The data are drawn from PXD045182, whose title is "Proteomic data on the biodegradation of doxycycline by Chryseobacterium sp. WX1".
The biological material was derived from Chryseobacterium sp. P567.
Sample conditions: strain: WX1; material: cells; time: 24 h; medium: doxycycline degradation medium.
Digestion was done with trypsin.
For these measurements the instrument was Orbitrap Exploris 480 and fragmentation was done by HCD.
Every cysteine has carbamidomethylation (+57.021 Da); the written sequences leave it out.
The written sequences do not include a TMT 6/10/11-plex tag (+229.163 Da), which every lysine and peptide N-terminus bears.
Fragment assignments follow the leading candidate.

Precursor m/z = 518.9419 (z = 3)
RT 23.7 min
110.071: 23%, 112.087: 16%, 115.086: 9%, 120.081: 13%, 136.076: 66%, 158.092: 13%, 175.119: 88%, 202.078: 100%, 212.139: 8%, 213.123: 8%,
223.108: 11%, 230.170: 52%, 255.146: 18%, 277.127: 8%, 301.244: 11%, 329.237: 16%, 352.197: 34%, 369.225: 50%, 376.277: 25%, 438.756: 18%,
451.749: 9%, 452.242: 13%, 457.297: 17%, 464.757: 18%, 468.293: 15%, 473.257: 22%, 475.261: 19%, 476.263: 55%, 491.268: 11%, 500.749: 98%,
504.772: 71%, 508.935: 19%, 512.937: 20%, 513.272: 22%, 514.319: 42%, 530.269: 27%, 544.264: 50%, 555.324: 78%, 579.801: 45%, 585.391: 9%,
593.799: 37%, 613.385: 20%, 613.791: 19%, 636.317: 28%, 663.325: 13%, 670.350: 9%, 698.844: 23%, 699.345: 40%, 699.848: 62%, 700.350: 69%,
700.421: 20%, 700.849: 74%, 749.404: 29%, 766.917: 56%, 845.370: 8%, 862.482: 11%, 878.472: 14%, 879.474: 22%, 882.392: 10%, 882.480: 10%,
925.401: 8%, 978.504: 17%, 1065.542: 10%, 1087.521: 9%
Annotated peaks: y1 +R = 175.119, y3 +PP = 369.225, y4 +V = 468.293, y5 +S = 555.324, y11²⁺ = 613.791, b1 +V = 329.237, b2 +Q = 457.297, b3 +G = 514.319, b4 +V = 613.385, b5 +S = 700.421, b8 +YD[Cation:Na]S = 1087.521, y1-NH3 = 158.092, y2-NH3 = 255.146, y3-NH3 = 352.197, y8-NH3 = 925.401, a1 = 301.244, a4 = 585.391, precursor-H2O³⁺ = 512.937, imm(R-NH3) = 112.087, imm(Y) = 136.076, tag ion = 230.170, precursor-H2O³⁺ 13C = 513.272
Peptide matches:
1. VQGVSYDSVPPR + a sodium ion in place of a proton (+21.982 Da) (site open) - 0.90
Neutral mass: 1553.804 Da